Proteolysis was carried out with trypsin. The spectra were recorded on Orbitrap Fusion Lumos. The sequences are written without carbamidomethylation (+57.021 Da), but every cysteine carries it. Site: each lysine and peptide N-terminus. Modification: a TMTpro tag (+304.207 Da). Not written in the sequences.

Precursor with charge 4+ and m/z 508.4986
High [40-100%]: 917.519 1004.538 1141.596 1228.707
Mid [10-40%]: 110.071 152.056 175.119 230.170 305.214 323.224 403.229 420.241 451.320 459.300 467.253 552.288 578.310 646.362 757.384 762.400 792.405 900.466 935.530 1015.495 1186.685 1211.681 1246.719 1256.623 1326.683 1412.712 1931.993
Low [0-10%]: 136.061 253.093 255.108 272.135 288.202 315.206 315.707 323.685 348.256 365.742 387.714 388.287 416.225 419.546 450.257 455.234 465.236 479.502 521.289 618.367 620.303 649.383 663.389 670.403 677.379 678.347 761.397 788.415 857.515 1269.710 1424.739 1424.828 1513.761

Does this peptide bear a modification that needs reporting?
Yes. To be listed: phosphorylation on S13.

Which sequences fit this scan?
1. DTGVDHAQPRPPS[+79.9663]NR | confident, 99%

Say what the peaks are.
* 1141.60 = y10-H3PO4
* 1004.54 = y9-H3PO4
* 1256.62 = y11-H3PO4
* 578.31 = b3
* 757.38 = y14-H3PO4^2
* 792.41 = b5
* 110.07 = H immonium
* 175.12 = y1
* 403.23 = y7-H3PO4^2
* 552.29 = y5-H3PO4
* 305.21 = intact tag
* 420.24 = b1
* 1412.71 = y13-H3PO4
* 467.25 = y8-H3PO4^2
* 465.24 = b6^2
* 677.38 = b4
* 455.23 = y4-H3PO4
* 788.42 = b12^2
* 253.09 = internal DH
* 272.14 = y2-NH3
* 521.29 = b2
* 1513.76 = y14-H3PO4
* 678.35 = y12-H3PO4^2
* 649.38 = a4

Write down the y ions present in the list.
y1.